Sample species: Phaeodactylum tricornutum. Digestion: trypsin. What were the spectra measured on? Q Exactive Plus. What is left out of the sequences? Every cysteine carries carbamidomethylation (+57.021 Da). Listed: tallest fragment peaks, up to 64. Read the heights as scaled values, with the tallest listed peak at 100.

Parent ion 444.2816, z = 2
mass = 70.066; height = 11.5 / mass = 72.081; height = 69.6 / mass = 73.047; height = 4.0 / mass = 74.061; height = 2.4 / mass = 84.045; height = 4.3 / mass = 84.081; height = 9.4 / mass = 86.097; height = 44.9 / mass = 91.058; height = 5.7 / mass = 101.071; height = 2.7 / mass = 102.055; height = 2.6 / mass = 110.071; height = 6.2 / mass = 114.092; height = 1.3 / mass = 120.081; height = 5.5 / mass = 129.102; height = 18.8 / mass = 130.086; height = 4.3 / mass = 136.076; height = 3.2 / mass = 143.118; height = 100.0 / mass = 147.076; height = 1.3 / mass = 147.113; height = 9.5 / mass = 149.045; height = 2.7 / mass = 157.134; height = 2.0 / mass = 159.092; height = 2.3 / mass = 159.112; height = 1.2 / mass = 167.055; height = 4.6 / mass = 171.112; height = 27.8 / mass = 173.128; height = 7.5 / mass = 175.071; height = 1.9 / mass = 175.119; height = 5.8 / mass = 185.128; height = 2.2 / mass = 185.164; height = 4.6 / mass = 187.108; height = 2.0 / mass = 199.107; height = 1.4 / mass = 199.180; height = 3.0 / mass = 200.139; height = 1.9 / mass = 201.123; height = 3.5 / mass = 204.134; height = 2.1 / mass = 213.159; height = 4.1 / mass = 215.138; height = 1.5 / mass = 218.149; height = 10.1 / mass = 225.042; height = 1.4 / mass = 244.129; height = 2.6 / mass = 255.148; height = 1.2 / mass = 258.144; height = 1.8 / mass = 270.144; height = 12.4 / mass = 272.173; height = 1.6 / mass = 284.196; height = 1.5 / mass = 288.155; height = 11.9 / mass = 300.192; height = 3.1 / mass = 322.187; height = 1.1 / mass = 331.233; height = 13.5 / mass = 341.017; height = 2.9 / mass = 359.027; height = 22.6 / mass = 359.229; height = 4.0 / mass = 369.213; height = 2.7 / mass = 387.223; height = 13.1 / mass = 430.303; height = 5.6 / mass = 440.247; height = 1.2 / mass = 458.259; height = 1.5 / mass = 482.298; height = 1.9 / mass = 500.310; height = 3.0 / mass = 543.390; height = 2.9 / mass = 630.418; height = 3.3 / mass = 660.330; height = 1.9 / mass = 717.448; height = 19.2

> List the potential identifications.
AVSSLVLAK
Certainty: 0.99
Could also be: none close

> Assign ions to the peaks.
immonium V (72.081) | immonium K-NH3 (84.081) | immonium L/I (86.097) | y1-H2O (129.102) | y1-NH3 (130.086) | a2 (143.118) | SS-CO internal (147.076) | y1 (147.113) | LA-CO internal (157.134) | VS-CO internal (159.112) | b2 (171.112) | SS internal (175.071) | LA internal (185.128) | LV-CO internal (185.164) | VS internal (187.108) | y2-H2O (200.139) | y2-NH3 (201.123) | LV internal (213.159) | y2 (218.149) | b3 (258.144) | SSL-H2O internal (270.144) | VLA internal (284.196) | SSL internal (288.155) | SLV internal (300.192) | y3 (331.233) | y7++ (359.229) | VSSL internal (387.223) | y4 (430.303) | b5-H2O (440.247) | b5 (458.259) | y5 (543.390) | y6 (630.418) | y7 (717.448)

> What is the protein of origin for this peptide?
Histidine biosynthesis HisG C-terminal domain-containing protein (PTTT1_LOCUS27229, A0A8J9X5P9), residues 82 to 90.

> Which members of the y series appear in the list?
y1, y2, y3, y4, y5, y6 and y7.